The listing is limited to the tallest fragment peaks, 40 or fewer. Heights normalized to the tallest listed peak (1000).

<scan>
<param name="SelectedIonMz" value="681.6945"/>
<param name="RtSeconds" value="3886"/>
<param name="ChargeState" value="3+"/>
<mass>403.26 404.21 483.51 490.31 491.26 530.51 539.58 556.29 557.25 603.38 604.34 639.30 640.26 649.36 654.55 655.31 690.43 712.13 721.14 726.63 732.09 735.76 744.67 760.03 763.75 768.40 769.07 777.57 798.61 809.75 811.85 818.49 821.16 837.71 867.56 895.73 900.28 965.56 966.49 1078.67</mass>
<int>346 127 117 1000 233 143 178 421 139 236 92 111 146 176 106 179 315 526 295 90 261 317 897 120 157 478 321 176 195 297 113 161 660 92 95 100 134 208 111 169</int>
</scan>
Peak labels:
403.26 → y4
490.31 → y5 +S
603.38 → y6 +L
690.43 → y7 +S
818.49 → y8 +Q
744.67 → y14²⁺
556.29 → b5
721.14 → b13²⁺
777.57 → b14²⁺ +L
821.16 → b15²⁺ +S
712.13 → b13-H2O²⁺
768.40 → b14-H2O²⁺
483.51 → b9²⁺ or y9²⁺
965.56 → y9 or b9
1078.67 → y10 or b10
404.21 → y4 13C
491.26 → y5 13C
557.25 → b5 13C
604.34 → y6 13C
Proposed peptide: LLSQNPPSQIFQSLSGNGR, probability 99%
Modified residues: none | Molecular formula: C88H143N27O29 | Theoretical neutral mass: 2042.0545 Da | Bond coverage: 6 of 18 | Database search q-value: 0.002 | Residues whose order the peaks leave open: L1-N5, P6-F11, G16-R19

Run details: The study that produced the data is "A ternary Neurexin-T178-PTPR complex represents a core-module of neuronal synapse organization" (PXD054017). Organisms in this study: Mus musculus and Rattus norvegicus. Protein cleavage by trypsin. Fragmentation = CID. The fragment scans are low resolution (about ±0.5 m/z).